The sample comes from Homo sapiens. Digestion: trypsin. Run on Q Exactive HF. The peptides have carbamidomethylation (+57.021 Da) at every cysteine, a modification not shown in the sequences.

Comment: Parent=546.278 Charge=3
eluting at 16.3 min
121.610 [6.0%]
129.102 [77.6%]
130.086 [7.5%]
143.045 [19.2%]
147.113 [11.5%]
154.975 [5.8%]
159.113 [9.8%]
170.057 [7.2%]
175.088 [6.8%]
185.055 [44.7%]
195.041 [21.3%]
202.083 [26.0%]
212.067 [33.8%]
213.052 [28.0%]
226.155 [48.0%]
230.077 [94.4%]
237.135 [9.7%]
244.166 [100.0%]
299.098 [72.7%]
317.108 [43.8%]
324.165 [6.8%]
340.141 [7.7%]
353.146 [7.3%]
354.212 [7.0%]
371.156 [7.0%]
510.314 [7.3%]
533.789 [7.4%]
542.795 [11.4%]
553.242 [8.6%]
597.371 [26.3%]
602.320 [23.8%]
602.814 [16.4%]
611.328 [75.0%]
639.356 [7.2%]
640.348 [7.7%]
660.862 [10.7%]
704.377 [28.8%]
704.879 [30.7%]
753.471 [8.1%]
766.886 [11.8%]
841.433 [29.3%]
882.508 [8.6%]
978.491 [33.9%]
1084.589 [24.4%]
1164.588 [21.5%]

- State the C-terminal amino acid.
  K, lysine.

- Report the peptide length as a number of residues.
  Residues: 13.

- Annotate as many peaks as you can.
  y2 = 244.166, b2 = 230.077, y1-H2O = 129.102, y9(2+) = 611.328, b3-H2O = 299.098, y2-H2O = 226.155, b3 = 317.108, b2-H2O = 212.067, y11(2+)+i = 704.879, y11(2+) = 704.377, b2-NH3 = 213.052, y5 = 597.371, a2 = 202.083, y8 = 1084.589, y9-H2O(2+) = 602.320, y9-NH3(2+) = 602.814, y1 = 147.113, y8(2+) = 542.795, y10(2+) = 660.862, internal VH = 237.135, y7 = 882.508, b5 = 553.242, y6 = 753.471, internal HW[+15.9949] = 340.141, y1-NH3 = 130.086, y8-H2O(2+) = 533.789, internal RPQK = 510.314, internal PQK = 354.212, internal SVH = 324.165

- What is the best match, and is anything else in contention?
    DNSVHW[+15.9949]ERPQKPK - 0.90

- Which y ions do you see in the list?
  y1, y2, y5, y6, y7, y8, y9, y10 and y11.

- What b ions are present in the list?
  b2, b3 and b5.

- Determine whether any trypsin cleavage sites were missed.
  The peptide contains none.